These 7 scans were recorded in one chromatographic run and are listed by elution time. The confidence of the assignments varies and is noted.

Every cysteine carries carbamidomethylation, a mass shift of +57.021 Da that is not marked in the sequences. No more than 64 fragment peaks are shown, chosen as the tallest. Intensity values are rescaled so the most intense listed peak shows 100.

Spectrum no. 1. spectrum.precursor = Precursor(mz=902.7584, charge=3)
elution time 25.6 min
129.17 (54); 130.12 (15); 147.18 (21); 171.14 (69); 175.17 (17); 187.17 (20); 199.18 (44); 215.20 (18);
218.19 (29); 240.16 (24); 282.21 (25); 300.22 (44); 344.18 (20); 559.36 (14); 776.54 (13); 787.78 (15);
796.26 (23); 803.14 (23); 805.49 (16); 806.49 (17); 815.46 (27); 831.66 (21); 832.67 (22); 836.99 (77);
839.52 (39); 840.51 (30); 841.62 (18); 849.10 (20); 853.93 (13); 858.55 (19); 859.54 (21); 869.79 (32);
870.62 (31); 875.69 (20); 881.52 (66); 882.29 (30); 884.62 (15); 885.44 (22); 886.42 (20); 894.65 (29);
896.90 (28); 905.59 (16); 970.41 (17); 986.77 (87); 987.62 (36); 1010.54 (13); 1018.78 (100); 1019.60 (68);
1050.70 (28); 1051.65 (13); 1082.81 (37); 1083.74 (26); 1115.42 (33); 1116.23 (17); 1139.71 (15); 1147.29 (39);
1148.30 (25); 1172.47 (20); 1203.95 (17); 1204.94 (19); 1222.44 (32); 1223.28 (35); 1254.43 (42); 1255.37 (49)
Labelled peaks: 147.18 = y1 +K; 218.19 = y2 +A; 805.49 = y7; 1018.78 = y17 2+; 1082.81 = y18 2+ +K; 1147.29 = y19 2+ +E; 1203.95 = y20 2+ +L; 1254.43 = y21 2+ +T; 869.79 = y22 3+ +V; 199.18 = b2 +VV; 300.22 = b3 +T; 1172.47 = b10; 1115.42 = b19 2+; 853.93 = b22 3+ +EEA; 129.17 = y1-H2O; 282.21 = b3-H2O; 171.14 = a2
Putative peptide: VVTLEKPM[+15.9949]EERQDDDVSQNEEAK picked at isotope +1
Confidence in the match: leaning
Alternative assignments: VVTLEKPM[+15.9949]EERQDDDVSQN[+0.9840]EEAK (doubtful); VVTLEKPM[+15.9949]EERQ[+0.9840]DDDVSQNEEAK (doubtful)
A deamidated peptide is hard to tell from a heavier isotope of the unmodified one.

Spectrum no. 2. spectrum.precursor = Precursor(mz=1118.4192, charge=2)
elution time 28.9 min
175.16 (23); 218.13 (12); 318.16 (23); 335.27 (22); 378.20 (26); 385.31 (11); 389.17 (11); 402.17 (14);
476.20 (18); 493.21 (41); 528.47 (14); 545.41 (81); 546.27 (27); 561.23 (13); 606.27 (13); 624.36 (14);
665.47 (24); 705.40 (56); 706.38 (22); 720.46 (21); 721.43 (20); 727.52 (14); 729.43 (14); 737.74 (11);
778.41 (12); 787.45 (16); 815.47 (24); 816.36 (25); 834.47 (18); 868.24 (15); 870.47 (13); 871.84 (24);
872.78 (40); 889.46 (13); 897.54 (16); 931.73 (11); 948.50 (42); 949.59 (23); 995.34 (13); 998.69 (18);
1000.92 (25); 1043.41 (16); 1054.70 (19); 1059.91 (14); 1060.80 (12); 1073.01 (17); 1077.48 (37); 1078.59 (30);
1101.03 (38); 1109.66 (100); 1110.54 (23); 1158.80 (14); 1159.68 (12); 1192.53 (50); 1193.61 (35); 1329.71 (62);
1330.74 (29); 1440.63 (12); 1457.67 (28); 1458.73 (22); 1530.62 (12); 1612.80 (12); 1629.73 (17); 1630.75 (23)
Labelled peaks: 175.16 = y1 +R; 335.27 = y2 +C; 545.41 = y4 +PI; 705.40 = y5 +C; 834.47 = y6 +E; 948.50 = y7 +N; 1077.48 = y8 +E; 1192.53 = y9 +D; 1329.71 = y10 +H; 665.47 = y10 2+; 1457.67 = y11 +Q; 729.43 = y11 2+; 1629.73 = y13 +GD; 815.47 = y13 2+; 218.13 = b2 +CG; 378.20 = b3 +C; 493.21 = b4 +D; 606.27 = b5 +L; 778.41 = b7 +GD; 1043.41 = b9 +QH; 1530.62 = b13; 318.16 = y2-NH3; 816.36 = y6-H2O; 1440.63 = y11-NH3; 476.20 = b4-NH3; 889.46 = b8-NH3; 546.27 = y4 M+1; 706.38 = y5 M+1; 949.59 = y7 M+1; 1078.59 = y8 M+1; 1193.61 = y9 M+1; 1330.74 = y10 M+1; 1458.73 = y11 M+1
Putative peptide: CGCDLGDQHDENECPICR picked at isotope +1
Confidence in the match: confident
Alternative assignments: none found
Bond coverage: 14 of 17

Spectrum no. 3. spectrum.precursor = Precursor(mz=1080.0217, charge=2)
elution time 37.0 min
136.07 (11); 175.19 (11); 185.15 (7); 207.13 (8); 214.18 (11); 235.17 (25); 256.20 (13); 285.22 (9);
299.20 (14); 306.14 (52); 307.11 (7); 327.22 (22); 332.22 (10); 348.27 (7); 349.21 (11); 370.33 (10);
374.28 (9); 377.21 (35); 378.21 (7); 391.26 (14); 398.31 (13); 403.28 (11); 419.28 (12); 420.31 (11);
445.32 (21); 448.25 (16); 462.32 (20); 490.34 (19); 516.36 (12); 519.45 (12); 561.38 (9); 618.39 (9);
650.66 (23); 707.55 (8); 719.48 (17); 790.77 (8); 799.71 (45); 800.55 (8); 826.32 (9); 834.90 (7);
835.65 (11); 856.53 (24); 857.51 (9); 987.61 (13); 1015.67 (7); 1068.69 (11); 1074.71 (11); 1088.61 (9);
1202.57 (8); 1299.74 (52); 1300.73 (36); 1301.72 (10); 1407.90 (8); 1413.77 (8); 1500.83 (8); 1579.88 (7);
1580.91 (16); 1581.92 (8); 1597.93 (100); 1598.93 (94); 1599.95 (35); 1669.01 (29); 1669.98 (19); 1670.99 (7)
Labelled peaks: 175.19 = y1 +R; 391.26 = y3 +SE; 519.45 = y4 +Q; 618.39 = y5 +V; 719.48 = y6 +T; 856.53 = y7 +H; 987.61 = y8 +M; 1088.61 = y9 +T; 1202.57 = y10 +N; 1299.74 = y11 +P; 650.66 = y11 2+; 1413.77 = y12 +N; 707.55 = y12 2+; 1500.83 = y13 +S; 1597.93 = y14 +P; 799.71 = y14 2+; 1669.01 = y15 +A; 834.90 = y15 2+; 235.17 = b2 +YA; 306.14 = b3 +A; 377.21 = b4 +A; 490.34 = b5 +L; 561.38 = b6 +A; 374.28 = y3-NH3; 1579.88 = y14-H2O; 207.13 = a2; 349.21 = a4; 462.32 = a5; 378.21 = b4 M+1; 857.51 = y7 M+1; 1300.73 = y11 M+1; 1598.93 = y14 M+1; 1669.98 = y15 M+1
Putative peptide: YAAALAPSNPNTMHTVQSER picked at isotope +1
Confidence in the match: confident
Alternative assignments: none found
Bond coverage: 17 of 19

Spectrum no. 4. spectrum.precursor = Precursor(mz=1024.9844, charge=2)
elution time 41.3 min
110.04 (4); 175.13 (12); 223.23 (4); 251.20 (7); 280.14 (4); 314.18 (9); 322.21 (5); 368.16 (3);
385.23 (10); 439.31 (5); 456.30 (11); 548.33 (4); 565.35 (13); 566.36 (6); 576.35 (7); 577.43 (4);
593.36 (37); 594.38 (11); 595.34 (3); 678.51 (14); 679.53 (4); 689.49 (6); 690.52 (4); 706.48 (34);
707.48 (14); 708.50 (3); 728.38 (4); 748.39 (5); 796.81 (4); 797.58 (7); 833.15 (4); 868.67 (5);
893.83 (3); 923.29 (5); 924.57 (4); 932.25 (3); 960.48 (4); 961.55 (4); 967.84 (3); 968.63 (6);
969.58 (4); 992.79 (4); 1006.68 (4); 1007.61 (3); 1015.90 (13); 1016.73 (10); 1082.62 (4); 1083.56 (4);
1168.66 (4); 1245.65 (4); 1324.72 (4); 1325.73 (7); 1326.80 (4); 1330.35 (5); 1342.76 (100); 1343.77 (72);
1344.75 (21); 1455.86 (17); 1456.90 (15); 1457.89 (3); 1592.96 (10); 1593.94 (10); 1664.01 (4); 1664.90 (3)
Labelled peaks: 175.13 = y1 +R; 748.39 = y8; 968.63 = y10 +GY; 1082.62 = y11 +N; 1245.65 = y12 +Y; 1342.76 = y13 +P; 1455.86 = y14 +L; 1592.96 = y15 +H; 1664.01 = y16 +A; 932.25 = y18 2+ +QA; 967.84 = y19 2+ +A; 314.18 = b3 +NAQ; 385.23 = b4 +A; 456.30 = b5 +A; 593.36 = b6 +H; 706.48 = b7 +L; 1324.72 = y13-H2O; 1325.73 = y13-NH3; 368.16 = b4-NH3; 439.31 = b5-NH3; 576.35 = b6-NH3; 689.49 = b7-NH3; 565.35 = a6; 678.51 = a7; 1015.90 = precursor-H2O 2+; 110.04 = Imm-H; 594.38 = b6 M+1; 707.48 = b7 M+1; 969.58 = y10 M+1; 1326.80 = y13-NH3 M+1; 1343.77 = y13 M+1; 1456.90 = y14 M+1; 1593.94 = y15 M+1; 1664.90 = y16 M+1
Putative peptide: NAQAAHLPYNGYGGGSLSDR picked at isotope +1
Confidence in the match: confident
Alternative assignments: none found
Bond coverage: 12 of 19

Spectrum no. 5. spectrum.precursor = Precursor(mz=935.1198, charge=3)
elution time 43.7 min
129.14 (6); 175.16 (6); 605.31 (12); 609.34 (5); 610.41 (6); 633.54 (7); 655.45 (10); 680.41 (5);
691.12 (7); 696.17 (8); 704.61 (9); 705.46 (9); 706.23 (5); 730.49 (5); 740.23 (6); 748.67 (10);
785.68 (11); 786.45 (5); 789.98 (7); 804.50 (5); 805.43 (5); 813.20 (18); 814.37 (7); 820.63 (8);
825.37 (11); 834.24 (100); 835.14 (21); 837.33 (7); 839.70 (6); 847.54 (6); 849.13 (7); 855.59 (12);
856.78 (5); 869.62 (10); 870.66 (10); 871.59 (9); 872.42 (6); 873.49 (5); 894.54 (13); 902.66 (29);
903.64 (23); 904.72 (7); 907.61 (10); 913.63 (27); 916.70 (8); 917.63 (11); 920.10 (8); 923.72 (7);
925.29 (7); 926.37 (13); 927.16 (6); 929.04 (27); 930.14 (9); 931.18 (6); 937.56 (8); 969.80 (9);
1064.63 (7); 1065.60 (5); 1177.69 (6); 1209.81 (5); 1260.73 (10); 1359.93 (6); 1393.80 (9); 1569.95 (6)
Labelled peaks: 175.16 = y1 +R; 1064.63 = y9; 1177.69 = y10 +L; 1393.80 = y12 +SE; 655.45 = b11 2+; 704.61 = b12 2+ +V; 748.67 = b13 2+ +S; 813.20 = b14 2+ +E; 869.62 = b15 2+ +L; 1065.60 = y9 M+1
Putative peptide: KEEEKGQLEHTVSELQAEM[+15.9949]QSAQR picked at isotope +2
Confidence in the match: tentative
Alternative assignments: none found

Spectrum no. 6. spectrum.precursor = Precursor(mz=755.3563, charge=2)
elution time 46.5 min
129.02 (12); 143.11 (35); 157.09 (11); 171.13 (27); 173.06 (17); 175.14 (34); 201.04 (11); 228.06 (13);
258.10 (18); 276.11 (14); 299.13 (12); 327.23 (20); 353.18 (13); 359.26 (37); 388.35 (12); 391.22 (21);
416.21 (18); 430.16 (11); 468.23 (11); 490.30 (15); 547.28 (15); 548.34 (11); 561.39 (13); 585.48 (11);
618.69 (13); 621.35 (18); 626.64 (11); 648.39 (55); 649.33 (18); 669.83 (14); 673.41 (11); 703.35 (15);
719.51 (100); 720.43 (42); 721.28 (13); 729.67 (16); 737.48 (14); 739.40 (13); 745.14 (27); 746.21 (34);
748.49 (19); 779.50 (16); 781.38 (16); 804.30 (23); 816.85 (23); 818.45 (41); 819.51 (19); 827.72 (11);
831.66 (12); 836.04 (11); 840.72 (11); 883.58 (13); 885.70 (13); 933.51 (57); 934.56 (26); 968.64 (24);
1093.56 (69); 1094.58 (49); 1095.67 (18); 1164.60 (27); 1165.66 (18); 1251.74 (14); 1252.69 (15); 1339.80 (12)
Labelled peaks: 175.14 = y1 +R; 391.22 = y3 +SE; 490.30 = y4 +V; 561.39 = y5 +A; 648.39 = y6 +S; 719.51 = y7 +A; 818.45 = y8 +V; 933.51 = y9 +D; 1093.56 = y10 +C; 547.28 = y10 2+; 1164.60 = y11 +A; 1251.74 = y12 +S; 669.83 = y13 2+ +S; 171.13 = b2 +GL; 258.10 = b3 +S; 416.21 = b5 +SA; 157.09 = y1-H2O; 327.23 = b4-H2O; 143.11 = a2; 388.35 = a5; 746.21 = precursor-H2O 2+; 649.33 = y6 M+1; 720.43 = y7 M+1; 819.51 = y8 M+1; 934.56 = y9 M+1; 1094.58 = y10 M+1; 1165.66 = y11 M+1
Putative peptide: GLSSACDVASAVSER picked at isotope +1
Confidence in the match: confident
Alternative assignments: none found
Bond coverage: 12 of 14

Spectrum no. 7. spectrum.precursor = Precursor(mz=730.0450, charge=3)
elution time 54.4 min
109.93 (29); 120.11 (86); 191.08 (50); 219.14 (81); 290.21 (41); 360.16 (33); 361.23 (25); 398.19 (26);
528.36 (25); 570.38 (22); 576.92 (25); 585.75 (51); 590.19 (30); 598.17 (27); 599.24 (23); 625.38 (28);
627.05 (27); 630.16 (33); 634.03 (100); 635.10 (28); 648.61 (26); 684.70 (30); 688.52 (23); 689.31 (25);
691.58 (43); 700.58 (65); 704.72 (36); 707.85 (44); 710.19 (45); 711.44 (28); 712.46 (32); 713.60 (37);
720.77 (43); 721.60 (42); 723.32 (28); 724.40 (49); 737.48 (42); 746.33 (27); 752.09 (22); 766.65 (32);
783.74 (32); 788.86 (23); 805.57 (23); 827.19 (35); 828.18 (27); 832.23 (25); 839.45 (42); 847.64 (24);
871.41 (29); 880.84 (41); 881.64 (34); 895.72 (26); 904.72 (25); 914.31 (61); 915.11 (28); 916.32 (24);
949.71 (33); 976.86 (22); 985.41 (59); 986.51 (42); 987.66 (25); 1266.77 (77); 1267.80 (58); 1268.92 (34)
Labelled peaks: 904.72 = y10; 585.75 = y12 2+ +HQ; 1266.77 = y13 +P; 634.03 = y13 2+; 783.74 = y16 2+ +SIV; 827.19 = y17 2+ +S; 914.31 = y19 2+ +SS; 949.71 = y20 2+ +A; 985.41 = y21 2+ +A; 219.14 = b2 +FA; 290.21 = b3 +A; 191.08 = a2; 805.57 = y9 or b17-H2O 2+; 109.93 = Imm-H; 120.11 = Imm-F; 1267.80 = y13 M+1
Putative peptide: FAAASSSSIVPHQVASSAGSLGR picked at isotope +1
Confidence in the match: fairly confident
Alternative assignments: none found
Bond coverage: 8 of 22

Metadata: The sample derives from Toxoplasma gondii. The digestion used trypsin. The instrument was Orbitrap Eclipse. MS2 resolution: low (0.5 m/z tolerance).